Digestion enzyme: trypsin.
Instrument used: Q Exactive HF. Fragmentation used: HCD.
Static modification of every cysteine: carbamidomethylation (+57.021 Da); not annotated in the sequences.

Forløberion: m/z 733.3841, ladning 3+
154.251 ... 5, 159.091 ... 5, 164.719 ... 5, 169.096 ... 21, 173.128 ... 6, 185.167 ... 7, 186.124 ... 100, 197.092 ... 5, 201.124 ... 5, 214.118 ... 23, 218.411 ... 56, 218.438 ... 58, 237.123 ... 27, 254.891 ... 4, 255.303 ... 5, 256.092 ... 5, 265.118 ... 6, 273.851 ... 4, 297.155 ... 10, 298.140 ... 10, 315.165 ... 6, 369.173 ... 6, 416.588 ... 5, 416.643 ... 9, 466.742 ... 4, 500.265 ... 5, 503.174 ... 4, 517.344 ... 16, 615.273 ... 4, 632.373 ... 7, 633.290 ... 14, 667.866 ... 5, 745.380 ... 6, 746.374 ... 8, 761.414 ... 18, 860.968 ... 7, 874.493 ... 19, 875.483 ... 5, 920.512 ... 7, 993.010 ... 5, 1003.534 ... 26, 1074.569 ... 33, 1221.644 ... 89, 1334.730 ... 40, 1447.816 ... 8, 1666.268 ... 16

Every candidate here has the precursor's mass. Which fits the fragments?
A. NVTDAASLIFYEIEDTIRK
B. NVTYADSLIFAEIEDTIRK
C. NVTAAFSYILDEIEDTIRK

Answer: B
Matched b and y ions by option: 8 for A, 14 for B and 8 for C.

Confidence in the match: confident, 99%
Annotation:
a2 186.12
y10 1221.64
y11 1334.73
y9 1074.57
internal-TY-CO 237.12
y8 1003.53
b2 214.12
y7 874.49
y6 761.41
y4 517.34
b3-H2O 297.16
b3-NH3 298.14
y12 1447.82
y15 2+ 860.97
y5 632.37
b3 315.17
internal-TY 265.12
internal-VT-CO 173.13
internal-VT 201.12
y17 2+ 993.01
b2-NH3 197.09
y11 2+ 667.87